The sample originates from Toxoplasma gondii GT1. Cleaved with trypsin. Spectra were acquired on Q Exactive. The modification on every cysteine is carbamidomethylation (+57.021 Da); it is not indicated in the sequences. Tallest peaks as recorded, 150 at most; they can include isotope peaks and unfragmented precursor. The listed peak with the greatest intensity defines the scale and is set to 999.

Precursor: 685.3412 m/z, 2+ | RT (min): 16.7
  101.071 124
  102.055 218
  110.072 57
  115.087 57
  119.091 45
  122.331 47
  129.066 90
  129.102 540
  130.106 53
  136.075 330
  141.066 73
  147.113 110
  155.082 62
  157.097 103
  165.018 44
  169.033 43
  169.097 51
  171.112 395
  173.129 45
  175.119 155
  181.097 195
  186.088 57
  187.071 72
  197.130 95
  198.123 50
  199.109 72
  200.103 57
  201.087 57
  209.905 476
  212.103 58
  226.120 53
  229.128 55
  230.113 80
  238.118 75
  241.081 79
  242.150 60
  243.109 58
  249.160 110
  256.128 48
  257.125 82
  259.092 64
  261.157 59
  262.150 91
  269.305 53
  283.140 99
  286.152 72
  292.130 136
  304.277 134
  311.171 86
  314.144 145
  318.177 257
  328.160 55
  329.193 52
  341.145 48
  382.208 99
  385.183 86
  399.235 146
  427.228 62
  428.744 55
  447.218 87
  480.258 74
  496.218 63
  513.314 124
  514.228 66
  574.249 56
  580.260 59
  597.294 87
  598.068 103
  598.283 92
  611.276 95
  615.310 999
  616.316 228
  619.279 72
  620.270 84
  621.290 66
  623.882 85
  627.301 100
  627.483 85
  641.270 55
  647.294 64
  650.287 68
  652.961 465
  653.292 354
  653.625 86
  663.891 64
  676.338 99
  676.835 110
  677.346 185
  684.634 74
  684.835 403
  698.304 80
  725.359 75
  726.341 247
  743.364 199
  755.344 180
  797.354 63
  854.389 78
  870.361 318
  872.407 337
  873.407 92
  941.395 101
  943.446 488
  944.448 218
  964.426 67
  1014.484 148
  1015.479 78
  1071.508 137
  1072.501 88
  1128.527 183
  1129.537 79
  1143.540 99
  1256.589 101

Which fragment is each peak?
y1 +K = 147.113, y2 +N = 261.157, y3 +G = 318.177, y4 +E = 447.218, y6 +PA = 615.310, y7 +Q = 743.364, y8 +E = 872.407, y9 +A = 943.446, y10 +A = 1014.484, y11 +G = 1071.508, y12 +G = 1128.527, y14 +GA = 1256.589, b2 +LG = 171.112, b3 +A = 242.150, b6 +GGA = 427.228, b8 +AE = 627.301, y1-H2O = 129.102, y6-H2O = 597.294, y6-NH3 = 598.283, y7-H2O = 725.359, y7-NH3 = 726.341, y8-H2O = 854.389, b7-H2O = 480.258, a6 = 399.235, precursor-H2O^2 = 676.338, precursor-NH3^2 = 676.835, internal GAG = 186.088, internal GAA = 200.103, internal GAGG = 243.109, internal AGGA = 257.125, Imm-Q = 101.071, Imm-E = 102.055, y1-H2O 13C = 130.106, y6 13C = 616.316, y8 13C = 873.407, y9 13C = 944.448, y10 13C = 1015.479, y12 13C = 1129.537

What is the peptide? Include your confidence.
{"LGAGGAAEQPAEGNK": "very high, 99%"}

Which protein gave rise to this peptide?
Uncharacterized protein (TGGT1_289520, S7VXP1), residues 1155 to 1169.